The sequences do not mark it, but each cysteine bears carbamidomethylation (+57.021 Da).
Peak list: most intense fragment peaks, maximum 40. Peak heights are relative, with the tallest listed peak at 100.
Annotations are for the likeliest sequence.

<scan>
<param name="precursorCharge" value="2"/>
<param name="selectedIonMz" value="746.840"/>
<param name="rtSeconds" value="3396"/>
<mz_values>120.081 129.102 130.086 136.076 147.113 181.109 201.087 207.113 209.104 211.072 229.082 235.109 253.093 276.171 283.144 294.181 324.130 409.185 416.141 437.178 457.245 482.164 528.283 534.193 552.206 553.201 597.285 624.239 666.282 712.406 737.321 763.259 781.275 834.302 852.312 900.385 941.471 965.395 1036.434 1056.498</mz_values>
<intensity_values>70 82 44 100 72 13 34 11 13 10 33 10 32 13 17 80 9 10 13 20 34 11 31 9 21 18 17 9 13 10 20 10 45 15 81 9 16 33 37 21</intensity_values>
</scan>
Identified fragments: {"136.076": "imm. Y", "129.102": "y1-H2O+", "852.312": "b9+", "294.181": "y2+", "147.113": "y1+", "120.081": "imm. F", "781.275": "b8+", "130.086": "y1-NH3+", "1036.434": "b11+", "457.245": "y3+", "201.087": "a2+", "965.395": "b10+", "229.082": "b2+", "253.093": "internal-HD", "528.283": "y4+", "1056.498": "y10+", "552.206": "b5+", "437.178": "b4+", "597.285": "y11++", "941.471": "y9+", "834.302": "b9-H2O+", "209.104": "internal-AH", "181.109": "internal-AH-CO", "276.171": "y2-H2O+", "207.113": "internal-AY-CO", "763.259": "b8-H2O+", "235.109": "internal-AY", "211.072": "b2-H2O+", "409.185": "a4+", "712.406": "y6+", "324.130": "internal-AHD", "534.193": "b5-H2O+"}
Best hit: (+42.01)-DAAHDGGDAIAYFK - 80%

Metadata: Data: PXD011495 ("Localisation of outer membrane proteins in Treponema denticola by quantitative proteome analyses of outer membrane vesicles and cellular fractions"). Taxonomy: Treponema denticola ATCC 35405. Experimental condition: strain: ATCC 35405. Protease used: trypsin. For these measurements the instrument was Q Exactive and fragmentation was done by HCD.